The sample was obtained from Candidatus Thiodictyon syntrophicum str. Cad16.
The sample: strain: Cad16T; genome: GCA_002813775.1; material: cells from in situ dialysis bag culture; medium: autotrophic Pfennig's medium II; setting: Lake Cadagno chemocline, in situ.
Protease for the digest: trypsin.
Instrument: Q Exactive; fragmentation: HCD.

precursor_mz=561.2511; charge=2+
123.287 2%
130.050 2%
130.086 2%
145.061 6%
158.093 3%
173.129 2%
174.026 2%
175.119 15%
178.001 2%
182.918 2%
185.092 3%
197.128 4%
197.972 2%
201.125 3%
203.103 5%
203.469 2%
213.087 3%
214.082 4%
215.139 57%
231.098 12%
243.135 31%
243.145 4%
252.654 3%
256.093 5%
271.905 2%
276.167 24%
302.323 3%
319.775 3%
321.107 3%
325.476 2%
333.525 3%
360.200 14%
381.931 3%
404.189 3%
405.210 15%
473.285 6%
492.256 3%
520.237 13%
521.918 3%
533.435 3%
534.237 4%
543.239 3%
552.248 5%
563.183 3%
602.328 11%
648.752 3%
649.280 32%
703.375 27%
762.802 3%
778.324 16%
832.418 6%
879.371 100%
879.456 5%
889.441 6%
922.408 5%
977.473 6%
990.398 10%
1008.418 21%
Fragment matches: 175.119 = y1, 276.167 = y2, 405.210 = y3, 520.237 = y4, 649.280 = y5, 778.324 = y6, 879.371 = y7, 1008.418 = y8, 243.135 = b2, 158.093 = y1-NH3, 990.398 = y8-H2O, 215.139 = a2, 552.248 = precursor-H2O++, 203.103 = internal ET-CO, 213.087 = internal ET-H2O, 231.098 = internal ET
Match: LETEEDETR (99%)
Mods: none | Elemental formula: C44H72N12O22 | Intensity explained: 66% | Bonds covered: 8 of 8 | Species: Candidatus Thiodictyon | Neutral mass: 1120.488 Da | Order not fixed by the main ion series: none
Likely interfering peptide: GSSGETELGQR (2+, m/z 560.77): 145.061 = b2, 360.200 = y3, 473.285 = y4, 602.328 = y5, 703.375 = y6, 832.418 = y7, 889.441 = y8